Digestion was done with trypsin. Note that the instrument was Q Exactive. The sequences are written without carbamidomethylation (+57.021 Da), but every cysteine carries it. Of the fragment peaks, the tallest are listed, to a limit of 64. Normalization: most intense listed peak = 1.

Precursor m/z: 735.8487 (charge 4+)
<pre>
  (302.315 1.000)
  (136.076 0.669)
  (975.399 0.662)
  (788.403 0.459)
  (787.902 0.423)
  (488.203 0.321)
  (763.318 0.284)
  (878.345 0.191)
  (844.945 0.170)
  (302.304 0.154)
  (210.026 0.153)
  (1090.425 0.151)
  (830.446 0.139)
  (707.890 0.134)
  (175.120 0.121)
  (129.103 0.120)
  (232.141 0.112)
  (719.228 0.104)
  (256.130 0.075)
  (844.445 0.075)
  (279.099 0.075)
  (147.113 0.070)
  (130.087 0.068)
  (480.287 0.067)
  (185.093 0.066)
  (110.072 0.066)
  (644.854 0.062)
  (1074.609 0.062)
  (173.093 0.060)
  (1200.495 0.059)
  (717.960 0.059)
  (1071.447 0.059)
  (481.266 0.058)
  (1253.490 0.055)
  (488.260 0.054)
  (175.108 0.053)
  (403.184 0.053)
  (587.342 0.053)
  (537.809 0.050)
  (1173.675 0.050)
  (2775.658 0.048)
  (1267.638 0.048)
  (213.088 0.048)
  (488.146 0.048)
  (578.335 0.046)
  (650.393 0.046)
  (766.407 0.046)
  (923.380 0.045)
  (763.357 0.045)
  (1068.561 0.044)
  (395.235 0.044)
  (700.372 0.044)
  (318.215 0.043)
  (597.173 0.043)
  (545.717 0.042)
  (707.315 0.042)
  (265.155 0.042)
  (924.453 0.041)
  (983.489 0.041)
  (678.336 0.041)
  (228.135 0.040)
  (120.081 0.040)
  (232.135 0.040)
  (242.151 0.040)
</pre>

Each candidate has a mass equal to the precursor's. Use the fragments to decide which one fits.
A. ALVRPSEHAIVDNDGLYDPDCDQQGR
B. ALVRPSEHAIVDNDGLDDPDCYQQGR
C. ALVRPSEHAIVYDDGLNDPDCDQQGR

The answer is A, ALVRPSEHAIVDNDGLYDPDCDQQGR. Matching the b and y ions to the spectrum gives 19 for A, 12 for B and 15 for C.

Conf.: 0.99
Assignments: 136.076 [Imm-Y] | 975.399 [y8] | 788.403 [b15++ isotope] | 787.902 [b15++] | 488.203 [y8++] | 763.318 [y6] | 878.345 [y7] | 1090.425 [y9] | 175.120 [y1] | 232.141 [y2] | 844.445 [b16++] | 279.099 [YD internal] | 185.093 [PS internal] | 110.072 [Imm-H] | 644.854 [b12++] | 1074.609 [b10] | 481.266 [b9++] | 1253.490 [y10] | 488.260 [y4] | 587.342 [b11++] | 537.809 [b10++] | 1173.675 [b11] | 213.088 [DP internal] | 488.146 [DPDC internal] | 578.335 [b11-H2O++] | 545.717 [y9++] | 983.489 [b18++]